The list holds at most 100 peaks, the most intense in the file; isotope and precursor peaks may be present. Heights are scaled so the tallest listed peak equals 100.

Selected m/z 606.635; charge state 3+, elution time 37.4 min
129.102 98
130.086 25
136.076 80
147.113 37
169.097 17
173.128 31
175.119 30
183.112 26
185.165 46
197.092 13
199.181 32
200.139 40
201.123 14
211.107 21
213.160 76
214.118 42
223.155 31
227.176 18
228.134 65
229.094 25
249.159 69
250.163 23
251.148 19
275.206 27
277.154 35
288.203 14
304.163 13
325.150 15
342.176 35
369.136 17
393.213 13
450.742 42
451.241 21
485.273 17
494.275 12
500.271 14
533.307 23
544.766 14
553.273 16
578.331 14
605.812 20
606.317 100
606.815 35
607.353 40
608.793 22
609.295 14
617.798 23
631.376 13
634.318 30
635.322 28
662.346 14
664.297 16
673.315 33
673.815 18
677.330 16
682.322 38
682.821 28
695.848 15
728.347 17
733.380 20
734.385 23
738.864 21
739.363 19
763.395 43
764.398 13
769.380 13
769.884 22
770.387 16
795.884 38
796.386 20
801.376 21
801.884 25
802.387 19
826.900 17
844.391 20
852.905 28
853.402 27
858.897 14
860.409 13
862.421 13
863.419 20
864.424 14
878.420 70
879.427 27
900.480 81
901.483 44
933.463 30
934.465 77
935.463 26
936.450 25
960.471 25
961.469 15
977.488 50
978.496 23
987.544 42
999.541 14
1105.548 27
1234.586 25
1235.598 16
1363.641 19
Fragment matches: 175.12 (y1+), 304.16 (y2+), 533.31 (y4+), 662.35 (y5+), 763.40 (y6+), 878.42 (y7+), 977.49 (y8+), 1105.55 (y9+), 553.27 (y9++), 1234.59 (y10+), 617.80 (y10++), 1363.64 (y11+), 682.32 (y11++), 738.86 (y12++), 795.88 (y13++), 852.91 (y14++), 228.13 (b2+), 342.18 (b3+), 860.41 (y7-H2O+), 960.47 (y8-NH3+), 544.77 (y9-NH3++), 608.79 (y10-H2O++), 673.32 (y11-H2O++), 844.39 (y14-NH3++), 211.11 (b2-NH3+), 325.15 (b3-NH3+), 200.14 (a2+), 609.30 (y10-H2O++ 13C), 673.82 (y11-H2O++ 13C), 682.82 (y11++ 13C), 739.36 (y12++ 13C), 764.40 (y6+ 13C), 796.39 (y13++ 13C), 853.40 (y14++ 13C), 879.43 (y7+ 13C), 961.47 (y8-NH3+ 13C), 978.50 (y8+ 13C), 1235.60 (y10+ 13C)
Matches:
1. INNLEEQVDTETKER: secure, 99%
Modifications: none
Formula: C74H124N22O31
Explained intensity: 35%
Residues whose order the peaks leave open: T12-K13
Probable second peptide in the scan: YLAEVATGETR, 2+, precursor 605.31. Ions: 277.15 (b2+), 634.32 (y6+), 733.38 (y7+), 862.42 (y8+), 933.46 (y9+)

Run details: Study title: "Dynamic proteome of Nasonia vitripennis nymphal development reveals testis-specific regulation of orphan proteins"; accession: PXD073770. This sample is of Nasonia vitripennis origin. The peptides result from digestion with trypsin. Tandem mass spectra were obtained on Q Exactive HF.